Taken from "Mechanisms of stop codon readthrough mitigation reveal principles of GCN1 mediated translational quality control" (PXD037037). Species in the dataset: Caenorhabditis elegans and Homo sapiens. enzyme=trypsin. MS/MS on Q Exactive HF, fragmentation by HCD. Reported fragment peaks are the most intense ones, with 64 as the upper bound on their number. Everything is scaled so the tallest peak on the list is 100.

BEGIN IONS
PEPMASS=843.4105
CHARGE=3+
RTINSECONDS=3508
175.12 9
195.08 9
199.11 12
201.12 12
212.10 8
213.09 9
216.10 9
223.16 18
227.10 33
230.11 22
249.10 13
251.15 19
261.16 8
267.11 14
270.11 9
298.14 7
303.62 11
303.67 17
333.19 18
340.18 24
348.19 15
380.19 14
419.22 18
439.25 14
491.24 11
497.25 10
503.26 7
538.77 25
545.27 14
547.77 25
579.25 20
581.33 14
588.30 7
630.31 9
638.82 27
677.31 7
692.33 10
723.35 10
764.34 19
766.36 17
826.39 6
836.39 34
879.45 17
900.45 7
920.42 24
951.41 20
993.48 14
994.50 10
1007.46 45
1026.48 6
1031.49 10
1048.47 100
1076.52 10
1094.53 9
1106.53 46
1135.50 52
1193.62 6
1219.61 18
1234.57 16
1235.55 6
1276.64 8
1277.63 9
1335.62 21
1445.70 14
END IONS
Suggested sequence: HIGHTGYLNTVTVSPDGSLC(cam)ASGGK (confidence 0.99)
Formula: C107H170N32O37S
Precursor error: -1.1 ppm
Bonds covered: 16 of 24
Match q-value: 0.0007
Specificity: one end was not made by the enzyme
Ion assignments:
y11: 1048.47
y12: 1135.50
y9: 836.39
b12-H2O^2: 638.82
b10-H2O^2: 538.77
b10^2: 547.77
y14: 1335.62
y6: 579.25
y10: 951.41
b2: 251.15
a2: 223.16
y5: 419.22
b8: 879.45
b7: 766.36
y13: 1234.57
y4: 348.19
b9: 993.48
int TV: 201.12
b10-H2O: 1076.52
b9^2: 497.25
y7: 692.33
b10: 1094.53
b12-NH3: 1277.63
int PDG: 270.11
int NT: 216.10
int PD: 213.09
b12-H2O: 1276.64
y3: 261.16
b11-H2O^2: 588.30
b11: 1193.62